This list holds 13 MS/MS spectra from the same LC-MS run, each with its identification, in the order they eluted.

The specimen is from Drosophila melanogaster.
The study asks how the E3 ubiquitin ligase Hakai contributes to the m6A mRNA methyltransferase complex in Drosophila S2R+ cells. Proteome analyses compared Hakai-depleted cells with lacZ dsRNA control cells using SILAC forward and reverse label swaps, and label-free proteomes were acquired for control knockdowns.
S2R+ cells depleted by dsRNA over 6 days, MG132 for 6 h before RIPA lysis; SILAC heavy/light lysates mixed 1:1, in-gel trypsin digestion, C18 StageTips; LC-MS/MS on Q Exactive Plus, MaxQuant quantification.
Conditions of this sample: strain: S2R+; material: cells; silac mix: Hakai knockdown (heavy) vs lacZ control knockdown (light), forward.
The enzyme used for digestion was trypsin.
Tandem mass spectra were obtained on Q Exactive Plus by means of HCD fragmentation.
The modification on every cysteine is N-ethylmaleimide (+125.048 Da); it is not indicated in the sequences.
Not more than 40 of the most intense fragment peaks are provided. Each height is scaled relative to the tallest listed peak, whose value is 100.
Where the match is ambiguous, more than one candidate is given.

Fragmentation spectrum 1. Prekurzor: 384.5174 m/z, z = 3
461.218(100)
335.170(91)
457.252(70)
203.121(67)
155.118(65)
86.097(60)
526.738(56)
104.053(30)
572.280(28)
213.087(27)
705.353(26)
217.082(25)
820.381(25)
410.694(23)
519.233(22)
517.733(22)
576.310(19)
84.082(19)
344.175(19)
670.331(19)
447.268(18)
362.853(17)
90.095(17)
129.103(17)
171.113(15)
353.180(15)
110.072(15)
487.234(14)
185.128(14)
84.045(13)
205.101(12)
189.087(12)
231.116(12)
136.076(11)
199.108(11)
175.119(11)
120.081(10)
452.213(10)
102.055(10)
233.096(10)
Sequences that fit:
* VMTDEEGRSK, 0.99
Chemical formula: C45H78N14O19S; Protein: Polyadenylate-binding protein (pAbp, P21187); Precursor neutral mass: 1150.530 Da
Explained peaks: 447.268 -> y4, 576.310 -> y5, 705.353 -> y6, 353.180 -> y6++, 820.381 -> y7, 410.694 -> y7++, 461.218 -> y8++, 526.738 -> y9++, 231.116 -> b2, 129.103 -> y1-H2O, 344.175 -> y6-H2O++, 452.213 -> y8-H2O++, 517.733 -> y9-H2O++, 203.121 -> a2, 189.087 -> internal TD-CO, 205.101 -> internal MT-CO, 217.082 -> internal TD, 233.096 -> internal MT, 84.045 -> imm E-H2O, 84.082 -> imm K-NH3, 102.055 -> imm E, 104.053 -> imm M

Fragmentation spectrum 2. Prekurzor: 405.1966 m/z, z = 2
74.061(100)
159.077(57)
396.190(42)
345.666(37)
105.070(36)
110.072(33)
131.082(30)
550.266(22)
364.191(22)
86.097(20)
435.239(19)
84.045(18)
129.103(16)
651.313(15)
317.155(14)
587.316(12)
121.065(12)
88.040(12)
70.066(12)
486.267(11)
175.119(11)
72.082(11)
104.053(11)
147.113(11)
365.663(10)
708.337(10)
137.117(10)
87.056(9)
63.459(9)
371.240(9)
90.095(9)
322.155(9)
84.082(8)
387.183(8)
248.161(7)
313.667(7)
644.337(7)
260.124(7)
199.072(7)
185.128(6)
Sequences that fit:
* TGTDLM(+15.99)R, 0.99
Chemical formula: C31H56N10O13S; Precursor neutral mass: 808.379 Da
Explained peaks: 175.119 -> y1, 322.155 -> y2, 435.239 -> y3, 550.266 -> y4, 651.313 -> y5, 708.337 -> y6, 159.077 -> b2, 260.124 -> b3, 371.240 -> y3-CH4SO, 486.267 -> y4-CH4SO, 587.316 -> y5-CH4SO, 317.155 -> y5-H2O++, 644.337 -> y6-CH4SO, 345.666 -> y6-H2O++, 74.061 -> a1, 131.082 -> a2, 396.190 -> parent-H2O++, 86.097 -> imm L/I, 88.040 -> imm D, 104.053 -> imm M

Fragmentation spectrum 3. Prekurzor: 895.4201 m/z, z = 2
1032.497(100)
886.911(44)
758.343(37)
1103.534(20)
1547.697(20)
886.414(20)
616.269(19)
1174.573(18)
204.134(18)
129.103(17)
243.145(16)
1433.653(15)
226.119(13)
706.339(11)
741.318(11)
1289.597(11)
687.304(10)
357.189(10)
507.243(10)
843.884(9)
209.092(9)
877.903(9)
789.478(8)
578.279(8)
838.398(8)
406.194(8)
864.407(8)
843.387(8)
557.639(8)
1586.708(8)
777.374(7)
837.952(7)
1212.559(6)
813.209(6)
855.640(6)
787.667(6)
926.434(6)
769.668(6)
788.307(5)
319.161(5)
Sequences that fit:
* NKNGSDAAPASAGAATSDGK, 0.99
Chemical formula: C70H116N24O31; Protein: Coronin (coro, A0A0B4KEJ7); Precursor neutral mass: 1788.826 Da
Explained peaks: 204.134 -> y2, 319.161 -> y3, 406.194 -> y4, 507.243 -> y5, 578.279 -> y6, 706.339 -> y8, 777.374 -> y9, 864.407 -> y10, 1032.497 -> y12, 1103.534 -> y13, 1174.573 -> y14, 1289.597 -> y15, 1433.653 -> y17, 1547.697 -> y18, 838.398 -> y19++, 243.145 -> b2, 357.189 -> b3, 616.269 -> b6, 687.304 -> b7, 758.343 -> b8, 926.434 -> b10, 1212.559 -> b14, 1586.708 -> b18, 129.103 -> y1-H2O, 226.119 -> b2-NH3, 741.318 -> b8-NH3, 886.414 -> parent-H2O++, 886.911 -> parent-NH3++

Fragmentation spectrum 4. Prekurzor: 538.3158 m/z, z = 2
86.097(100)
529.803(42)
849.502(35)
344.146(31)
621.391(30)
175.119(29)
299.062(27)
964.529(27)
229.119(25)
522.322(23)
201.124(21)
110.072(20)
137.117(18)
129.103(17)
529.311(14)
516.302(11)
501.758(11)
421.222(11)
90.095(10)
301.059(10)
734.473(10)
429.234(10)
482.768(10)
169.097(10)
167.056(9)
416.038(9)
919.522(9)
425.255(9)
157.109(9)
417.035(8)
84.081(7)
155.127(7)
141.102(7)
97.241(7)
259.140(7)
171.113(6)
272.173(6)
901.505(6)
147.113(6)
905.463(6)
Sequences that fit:
* RSTTQILTR, 0.90
Chemical formula: C44H82N16O15; Protein: Xaa-Pro aminopeptidase ApepP (ApepP, Q9VJG0); Precursor neutral mass: 1074.617 Da
Explained peaks: 175.119 -> y1, 919.522 -> y8, 901.505 -> b8, 157.109 -> y1-H2O, 259.140 -> y2-NH3, 529.311 -> parent-H2O++, 529.803 -> parent-NH3++, 86.097 -> imm L/I

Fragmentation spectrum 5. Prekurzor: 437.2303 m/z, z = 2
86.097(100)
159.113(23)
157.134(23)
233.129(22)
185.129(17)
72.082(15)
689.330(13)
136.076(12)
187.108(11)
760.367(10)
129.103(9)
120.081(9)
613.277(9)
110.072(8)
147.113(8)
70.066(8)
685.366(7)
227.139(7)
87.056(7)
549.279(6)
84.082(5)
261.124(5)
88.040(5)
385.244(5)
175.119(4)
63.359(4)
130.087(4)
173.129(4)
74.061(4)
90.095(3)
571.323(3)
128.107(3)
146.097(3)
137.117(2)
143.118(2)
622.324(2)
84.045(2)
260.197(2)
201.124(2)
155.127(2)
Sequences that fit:
* LANCSIK, 0.95
Chemical formula: C37H64N10O12S; Protein: Tyrosine--tRNA ligase (TyrRS, Q9VV60); Precursor neutral mass: 872.446 Da
Explained peaks: 147.113 -> y1, 260.197 -> y2, 689.330 -> y5, 760.367 -> y6, 185.129 -> b2, 129.103 -> y1-H2O, 130.087 -> y1-NH3, 157.134 -> a2, 173.129 -> internal SI-CO, 201.124 -> internal SI, 84.082 -> imm K-NH3, 86.097 -> imm L/I, 87.056 -> imm N

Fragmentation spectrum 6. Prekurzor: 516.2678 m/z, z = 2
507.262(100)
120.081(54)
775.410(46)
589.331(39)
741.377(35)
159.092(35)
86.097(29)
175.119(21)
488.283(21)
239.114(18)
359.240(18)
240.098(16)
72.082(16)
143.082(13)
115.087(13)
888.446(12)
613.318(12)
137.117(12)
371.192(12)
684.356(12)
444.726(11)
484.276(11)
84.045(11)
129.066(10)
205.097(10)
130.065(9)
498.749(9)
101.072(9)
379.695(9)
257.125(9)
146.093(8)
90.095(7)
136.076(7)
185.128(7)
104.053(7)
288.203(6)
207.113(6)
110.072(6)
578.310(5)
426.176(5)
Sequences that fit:
* QQWTEAIR, 0.99
Chemical formula: C45H70N14O14; Precursor neutral mass: 1030.521 Da
Explained peaks: 175.119 -> y1, 288.203 -> y2, 359.240 -> y3, 488.283 -> y4, 589.331 -> y5, 775.410 -> y6, 257.125 -> b2, 379.695 -> y6-NH3++, 239.114 -> b2-H2O, 240.098 -> b2-NH3, 426.176 -> b3-NH3, 101.072 -> a1, 507.262 -> parent-H2O++, 185.128 -> internal AI, 84.045 -> imm E-H2O, 86.097 -> imm L/I, 159.092 -> imm W

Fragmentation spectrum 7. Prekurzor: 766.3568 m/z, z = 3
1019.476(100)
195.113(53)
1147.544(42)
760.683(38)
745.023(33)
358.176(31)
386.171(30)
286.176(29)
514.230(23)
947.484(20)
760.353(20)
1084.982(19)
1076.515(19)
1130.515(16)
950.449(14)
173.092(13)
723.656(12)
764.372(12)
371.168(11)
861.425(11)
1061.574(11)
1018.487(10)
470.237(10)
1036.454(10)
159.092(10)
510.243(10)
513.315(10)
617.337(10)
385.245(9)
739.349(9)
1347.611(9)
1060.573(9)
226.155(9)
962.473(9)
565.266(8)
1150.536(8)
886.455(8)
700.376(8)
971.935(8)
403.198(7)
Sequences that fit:
* KPESFESAAAEEAWM(+15.99)ENARK, 0.90
Chemical formula: C98H149N27O35S; Protein: JIL-1 anchoring and stabilizing protein, isoform A (Jasper, Q9VAA9); Precursor neutral mass: 2296.049 Da
Explained peaks: 617.337 -> y5, 764.372 -> y6, 950.449 -> y7, 1150.536 -> y9, 971.935 -> y17++, 1036.454 -> y18++, 1084.982 -> y19++, 723.656 -> y19+++, 226.155 -> b2, 1018.487 -> b10, 1347.611 -> b13, 700.376 -> y6-CH4SO, 886.455 -> y7-CH4SO, 565.266 -> b11-H2O++, 745.023 -> parent-CH4SO+++, 760.353 -> parent-H2O+++, 760.683 -> parent-NH3+++, 159.092 -> imm W

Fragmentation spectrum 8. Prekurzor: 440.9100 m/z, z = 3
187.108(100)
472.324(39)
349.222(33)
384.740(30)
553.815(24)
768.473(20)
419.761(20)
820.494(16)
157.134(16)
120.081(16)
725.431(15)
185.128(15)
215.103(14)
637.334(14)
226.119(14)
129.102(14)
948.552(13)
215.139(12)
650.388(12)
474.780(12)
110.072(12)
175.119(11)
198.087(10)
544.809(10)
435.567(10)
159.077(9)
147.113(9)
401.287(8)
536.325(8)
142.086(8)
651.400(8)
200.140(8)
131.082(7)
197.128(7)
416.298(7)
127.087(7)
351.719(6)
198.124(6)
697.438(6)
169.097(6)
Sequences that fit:
* DVGTGAGLFEVKK, 0.90
Chemical formula: C59H97N15O19; Protein: T-complex protein 1 subunit gamma (CCT3, P48605); Precursor neutral mass: 1319.708 Da
Explained peaks: 147.113 -> y1, 650.388 -> y5, 820.494 -> y7, 948.552 -> y9, 474.780 -> y9++, 553.815 -> y11++, 215.103 -> b2, 129.102 -> y1-H2O, 544.809 -> y11-H2O++, 187.108 -> a2, 120.081 -> imm F

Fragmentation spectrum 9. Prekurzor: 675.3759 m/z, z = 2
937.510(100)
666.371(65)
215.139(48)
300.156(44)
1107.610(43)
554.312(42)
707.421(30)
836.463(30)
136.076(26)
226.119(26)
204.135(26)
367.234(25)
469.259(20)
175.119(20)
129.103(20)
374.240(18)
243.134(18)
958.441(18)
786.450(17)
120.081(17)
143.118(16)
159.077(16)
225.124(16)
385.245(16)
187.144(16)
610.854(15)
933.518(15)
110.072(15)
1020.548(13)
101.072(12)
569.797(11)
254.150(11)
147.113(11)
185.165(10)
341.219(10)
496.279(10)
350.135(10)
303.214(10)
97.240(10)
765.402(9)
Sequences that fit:
* ELGITESFAVKR, 0.99
Chemical formula: C60H100N16O19; Protein: T-complex protein 1 subunit beta (CCT2, Q9W392); Precursor neutral mass: 1348.737 Da
Explained peaks: 175.119 -> y1, 303.214 -> y2, 707.421 -> y6, 836.463 -> y7, 937.510 -> y8, 469.259 -> y8++, 1107.610 -> y10, 554.312 -> y10++, 610.854 -> y11++, 243.134 -> b2, 300.156 -> b3, 225.124 -> b2-H2O, 496.279 -> b5-H2O, 215.139 -> a2, 666.371 -> parent-H2O++, 385.245 -> internal LGIT, 120.081 -> imm F
Probable co-eluting peptide: GSVSSFGNQIGIGK (2+), giving 147.113 -> y1, 204.135 -> y2, 374.240 -> y4, 786.450 -> y8, 933.518 -> y9, 1020.548 -> y10

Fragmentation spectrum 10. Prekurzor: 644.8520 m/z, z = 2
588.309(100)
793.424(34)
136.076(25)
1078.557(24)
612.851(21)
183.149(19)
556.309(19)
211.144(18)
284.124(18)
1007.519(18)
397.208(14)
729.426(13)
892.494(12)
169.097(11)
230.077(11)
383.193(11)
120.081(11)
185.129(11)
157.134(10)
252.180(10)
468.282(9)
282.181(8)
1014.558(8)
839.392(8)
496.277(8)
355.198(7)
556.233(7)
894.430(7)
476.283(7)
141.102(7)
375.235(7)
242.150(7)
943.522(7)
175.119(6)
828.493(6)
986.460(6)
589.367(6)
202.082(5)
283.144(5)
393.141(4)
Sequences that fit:
* LPADVGM(+15.99)LTSLR, 0.99
Chemical formula: C55H97N15O18S; Protein: poly(A)-specific ribonuclease (twin, Q8IMX1); Precursor neutral mass: 1287.689 Da
Explained peaks: 175.119 -> y1, 375.235 -> y3, 476.283 -> y4, 589.367 -> y5, 793.424 -> y7, 892.494 -> y8, 1007.519 -> y9, 1078.557 -> y10, 588.309 -> y11++, 211.144 -> b2, 282.181 -> b3, 397.208 -> b4, 496.277 -> b5, 729.426 -> y7-CH4SO, 828.493 -> y8-CH4SO, 943.522 -> y9-CH4SO, 1014.558 -> y10-CH4SO, 556.309 -> y11-CH4SO++, 183.149 -> a2, 468.282 -> a5, 612.851 -> parent-CH4SO++, 141.102 -> internal PA-CO, 169.097 -> internal PA, 284.124 -> internal PAD, 383.193 -> internal PADV

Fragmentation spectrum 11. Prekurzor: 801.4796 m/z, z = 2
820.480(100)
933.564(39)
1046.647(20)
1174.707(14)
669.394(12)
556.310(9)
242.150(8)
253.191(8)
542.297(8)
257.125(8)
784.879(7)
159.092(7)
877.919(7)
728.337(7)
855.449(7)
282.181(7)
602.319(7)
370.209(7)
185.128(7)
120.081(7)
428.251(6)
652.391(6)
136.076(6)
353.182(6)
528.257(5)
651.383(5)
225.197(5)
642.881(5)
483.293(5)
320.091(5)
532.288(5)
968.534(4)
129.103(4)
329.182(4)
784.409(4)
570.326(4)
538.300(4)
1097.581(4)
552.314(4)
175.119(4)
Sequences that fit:
* VSIQQIIPAGGLHIR, 0.90
Chemical formula: C72H124N22O19; Protein: RE07815p (Ugt317A1, Q9W228); Precursor neutral mass: 1600.945 Da
Explained peaks: 175.119 -> y1, 652.391 -> y6, 820.480 -> y8, 933.564 -> y9, 1046.647 -> y10, 1174.707 -> y11, 428.251 -> b4, 556.310 -> b5, 669.394 -> b6, 282.181 -> b3-H2O, 538.300 -> b5-H2O, 651.383 -> b6-H2O, 242.150 -> internal IQ, 257.125 -> internal QQ, 329.182 -> internal SIQ, 370.209 -> internal IQQ, 483.293 -> internal IQQI

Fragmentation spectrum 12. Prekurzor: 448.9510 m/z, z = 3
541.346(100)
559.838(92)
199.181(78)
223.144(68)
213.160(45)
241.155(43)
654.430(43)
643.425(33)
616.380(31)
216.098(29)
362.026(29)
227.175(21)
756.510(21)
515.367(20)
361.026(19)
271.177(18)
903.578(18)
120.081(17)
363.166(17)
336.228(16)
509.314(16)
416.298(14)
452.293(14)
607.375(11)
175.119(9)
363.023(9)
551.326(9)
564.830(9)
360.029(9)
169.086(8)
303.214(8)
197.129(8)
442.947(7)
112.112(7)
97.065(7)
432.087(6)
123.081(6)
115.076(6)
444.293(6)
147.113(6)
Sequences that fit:
* LLTNFLQVLRK, 0.99
Chemical formula: C63H109N17O15; Protein: Prolyl 3-hydroxylase sudestada1 (sud1, Q9I7H9); Precursor neutral mass: 1343.831 Da
Explained peaks: 147.113 -> y1, 303.214 -> y2, 416.298 -> y3, 515.367 -> y4, 643.425 -> y5, 756.510 -> y6, 903.578 -> y7, 452.293 -> y7++, 509.314 -> y8++, 559.838 -> y9++, 616.380 -> y10++, 227.175 -> b2, 551.326 -> y9-NH3++, 607.375 -> y10-H2O++, 199.181 -> a2, 442.947 -> parent-H2O+++, 213.160 -> internal VL, 216.098 -> internal TN, 363.166 -> internal TNF, 120.081 -> imm F

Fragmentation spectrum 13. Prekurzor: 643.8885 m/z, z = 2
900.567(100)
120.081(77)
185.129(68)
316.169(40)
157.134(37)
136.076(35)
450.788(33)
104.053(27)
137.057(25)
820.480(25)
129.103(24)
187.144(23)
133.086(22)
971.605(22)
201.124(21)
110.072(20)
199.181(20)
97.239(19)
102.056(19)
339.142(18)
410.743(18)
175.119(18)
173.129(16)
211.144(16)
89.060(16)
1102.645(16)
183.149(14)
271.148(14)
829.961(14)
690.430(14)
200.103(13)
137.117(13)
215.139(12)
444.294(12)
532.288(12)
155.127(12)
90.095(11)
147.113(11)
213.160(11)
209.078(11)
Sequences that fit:
* ALMAPIFVGVIR, 0.99
Chemical formula: C61H103N15O13S; Protein: Conserved oligomeric Golgi complex subunit 8 (Cog8, Q9VKH0); Precursor neutral mass: 1285.762 Da
Explained peaks: 175.119 -> y1, 444.294 -> y4, 690.430 -> y6, 900.567 -> y8, 450.788 -> y8++, 971.605 -> y9, 1102.645 -> y10, 185.129 -> b2, 316.169 -> b3, 157.134 -> a2, 183.149 -> internal PI-CO, 211.144 -> internal PI, 213.160 -> internal VI, 104.053 -> imm M, 120.081 -> imm F